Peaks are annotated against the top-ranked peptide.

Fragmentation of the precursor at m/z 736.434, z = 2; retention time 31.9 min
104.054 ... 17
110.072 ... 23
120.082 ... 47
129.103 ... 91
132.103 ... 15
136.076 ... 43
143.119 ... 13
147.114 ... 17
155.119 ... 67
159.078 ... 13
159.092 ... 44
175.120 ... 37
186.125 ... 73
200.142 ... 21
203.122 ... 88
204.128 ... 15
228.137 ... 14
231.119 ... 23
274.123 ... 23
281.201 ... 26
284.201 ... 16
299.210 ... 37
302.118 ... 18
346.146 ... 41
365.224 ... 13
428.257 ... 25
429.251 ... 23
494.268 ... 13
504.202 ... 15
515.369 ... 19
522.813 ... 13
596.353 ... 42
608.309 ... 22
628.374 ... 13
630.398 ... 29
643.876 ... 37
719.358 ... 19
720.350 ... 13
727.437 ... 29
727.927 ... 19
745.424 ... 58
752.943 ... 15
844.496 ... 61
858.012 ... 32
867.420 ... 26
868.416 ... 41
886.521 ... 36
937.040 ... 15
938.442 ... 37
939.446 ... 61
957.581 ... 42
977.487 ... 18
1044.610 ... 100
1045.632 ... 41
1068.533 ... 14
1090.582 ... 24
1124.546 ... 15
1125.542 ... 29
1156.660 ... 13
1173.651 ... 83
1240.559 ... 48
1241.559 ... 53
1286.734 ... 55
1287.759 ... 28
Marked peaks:
  1044.610 y9
  1173.651 y10
  186.125 b2
  844.496 y7
  745.424 y6
  1286.734 y11
  957.581 y8
  299.210 b3
  643.876 y11^2
  175.120 y1
  630.398 y5
  727.437 b7
  281.201 b3-H2O
  428.257 b4
  515.369 y4
  727.927 precursor-NH3^2
  522.813 y9^2
  628.374 b6
Hits:
1. GKLESLVDDLVKR (almost certain)
Modified residues: none
Molecular formula: C64H114N18O21
Calculated mass: 1470.8406 Da
Intensity explained: 36%
Backbone bonds with an ion: 9 of 12
Observed mass: 1470.853 Da

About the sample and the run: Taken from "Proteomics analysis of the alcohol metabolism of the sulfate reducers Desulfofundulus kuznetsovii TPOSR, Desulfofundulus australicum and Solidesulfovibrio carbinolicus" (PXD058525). Recorded for this sample: material: cells; genotype: wild type; treatment: electron donor: methanol; dose: 20 mM; medium: sulfate basal medium with cobalt and vitamin B12; time: mid-exponential phase. Digested with trypsin. Measured on Orbitrap Exploris 480 (HCD).